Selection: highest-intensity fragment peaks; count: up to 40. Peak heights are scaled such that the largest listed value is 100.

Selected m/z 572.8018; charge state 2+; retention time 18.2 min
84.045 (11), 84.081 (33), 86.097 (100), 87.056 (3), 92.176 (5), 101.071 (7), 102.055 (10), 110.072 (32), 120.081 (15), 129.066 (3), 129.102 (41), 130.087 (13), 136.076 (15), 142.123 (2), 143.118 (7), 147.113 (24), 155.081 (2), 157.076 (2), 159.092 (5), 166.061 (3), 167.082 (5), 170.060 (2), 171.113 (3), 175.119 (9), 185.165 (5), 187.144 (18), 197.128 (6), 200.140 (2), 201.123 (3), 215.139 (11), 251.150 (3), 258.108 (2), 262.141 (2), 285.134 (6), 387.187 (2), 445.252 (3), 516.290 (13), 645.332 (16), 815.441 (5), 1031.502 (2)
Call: ITDGLEAGGGVR
Conf.: 99%
Formula: C47H81N15O18; Calculated mass: 1143.5884 Da; Precursor error: +0.6 ppm; Share of listed intensity explained: 50%; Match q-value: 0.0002; Neutral mass: 1143.589 Da; Order not fixed by the main ion series: G8-V11
Peak assignments: 84.045 (immonium E-18); 86.097 (immonium L/I); 101.071 (internal AG-28); 102.055 (immonium E); 129.066 (internal AG); 143.118 (internal GL-28); 171.113 (internal GL); 175.119 (y1); 187.144 (a2); 197.128 (b2-18); 215.139 (b2); 258.108 (internal EAG); 387.187 (b4); 445.252 (y5); 516.290 (y6); 645.332 (y7); 815.441 (y9); 1031.502 (y11)

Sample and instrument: The sample material stems from Aliivibrio salmonicida LFI1238. Conditions of this sample: strain: LFI1238; medium: minimal medium with 1% beta-chitin as sole carbon source; time: mid-exponential phase. The protease used was trypsin. The measurements used Q Exactive as the mass spectrometer and HCD for fragmentation.